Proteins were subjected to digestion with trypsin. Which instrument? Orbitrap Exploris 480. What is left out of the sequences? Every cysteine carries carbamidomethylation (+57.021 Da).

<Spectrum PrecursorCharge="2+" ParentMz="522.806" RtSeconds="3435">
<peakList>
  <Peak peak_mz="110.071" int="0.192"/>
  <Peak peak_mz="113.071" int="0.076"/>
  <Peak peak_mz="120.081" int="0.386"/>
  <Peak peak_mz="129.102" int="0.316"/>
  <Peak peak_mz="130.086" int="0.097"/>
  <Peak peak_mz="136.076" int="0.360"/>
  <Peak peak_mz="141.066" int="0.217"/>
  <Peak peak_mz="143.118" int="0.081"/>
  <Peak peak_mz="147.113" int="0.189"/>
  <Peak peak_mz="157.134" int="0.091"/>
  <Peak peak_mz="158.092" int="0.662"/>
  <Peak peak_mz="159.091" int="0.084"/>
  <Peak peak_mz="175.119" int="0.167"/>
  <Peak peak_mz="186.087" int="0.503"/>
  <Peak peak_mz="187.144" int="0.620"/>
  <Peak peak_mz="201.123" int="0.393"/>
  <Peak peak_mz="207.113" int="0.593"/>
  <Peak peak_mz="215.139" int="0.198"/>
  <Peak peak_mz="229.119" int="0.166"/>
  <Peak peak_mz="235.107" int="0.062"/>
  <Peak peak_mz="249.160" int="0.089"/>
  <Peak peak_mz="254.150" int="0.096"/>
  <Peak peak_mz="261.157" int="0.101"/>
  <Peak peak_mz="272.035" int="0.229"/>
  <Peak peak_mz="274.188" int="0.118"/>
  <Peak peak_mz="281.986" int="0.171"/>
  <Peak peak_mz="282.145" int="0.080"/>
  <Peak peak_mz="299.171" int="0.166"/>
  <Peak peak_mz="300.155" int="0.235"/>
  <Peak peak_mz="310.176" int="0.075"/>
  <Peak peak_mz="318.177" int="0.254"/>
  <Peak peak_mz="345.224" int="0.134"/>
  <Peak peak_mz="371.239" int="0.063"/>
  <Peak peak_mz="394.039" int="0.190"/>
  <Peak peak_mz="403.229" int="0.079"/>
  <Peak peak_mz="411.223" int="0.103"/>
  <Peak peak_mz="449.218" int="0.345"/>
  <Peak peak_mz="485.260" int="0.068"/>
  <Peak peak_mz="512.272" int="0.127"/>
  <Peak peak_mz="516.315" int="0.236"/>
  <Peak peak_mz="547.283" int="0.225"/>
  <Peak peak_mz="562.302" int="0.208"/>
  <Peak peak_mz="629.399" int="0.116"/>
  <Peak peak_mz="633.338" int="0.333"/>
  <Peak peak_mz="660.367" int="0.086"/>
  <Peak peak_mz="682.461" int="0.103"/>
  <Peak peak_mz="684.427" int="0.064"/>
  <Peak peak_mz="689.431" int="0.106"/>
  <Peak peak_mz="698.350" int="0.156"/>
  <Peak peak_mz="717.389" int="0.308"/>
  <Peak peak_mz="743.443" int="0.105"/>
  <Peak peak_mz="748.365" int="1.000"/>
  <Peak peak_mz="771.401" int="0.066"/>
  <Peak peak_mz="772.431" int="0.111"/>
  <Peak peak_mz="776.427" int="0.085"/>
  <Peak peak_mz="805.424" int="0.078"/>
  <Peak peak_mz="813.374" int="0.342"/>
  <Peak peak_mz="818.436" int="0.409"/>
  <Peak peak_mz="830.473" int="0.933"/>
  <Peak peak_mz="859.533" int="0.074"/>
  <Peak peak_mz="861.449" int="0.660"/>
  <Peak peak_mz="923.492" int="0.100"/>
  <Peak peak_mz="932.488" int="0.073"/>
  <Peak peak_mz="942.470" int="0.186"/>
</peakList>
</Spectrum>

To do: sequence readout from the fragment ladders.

Precursor record: m/z 522.806 | charge 2+ | neutral mass 1043.597 Da.

Here is the y series, read from the C-terminus and starting from water plus a proton (19.018):
y1 175.119: +156.101 = R
y2 274.188: +99.069 = V
y3 403.229: +129.041 = E
y4 516.315: +113.086 = L/I
y5 629.399: +113.084 = L/I
y6 743.443: +114.044 = N
y7 830.473: +87.030 = S
The gap from the last y ion to the whole peptide (MH+) is 214.13, which corresponds to a mass that would fit L/I + T

Combined: <gap 214.13>SNLLEVR. These steps give only the mass of each gap. L stands for leucine or isoleucine, which have the same mass.

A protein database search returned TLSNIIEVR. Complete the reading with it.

Gap 214.13 -> TL (214.132)
Whole peptide: calculated 1043.598 Da, measured 1043.597.

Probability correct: 0.99
Peak identities: y1-NH3 = 158.092 | y1 = 175.119 | a2 = 187.144 | b2 = 215.139 | y2 = 274.188 | y3 = 403.229 | b5-NH3 = 512.272 | y4 = 516.315 | y5 = 629.399 | y6 = 743.443 | y7 = 830.473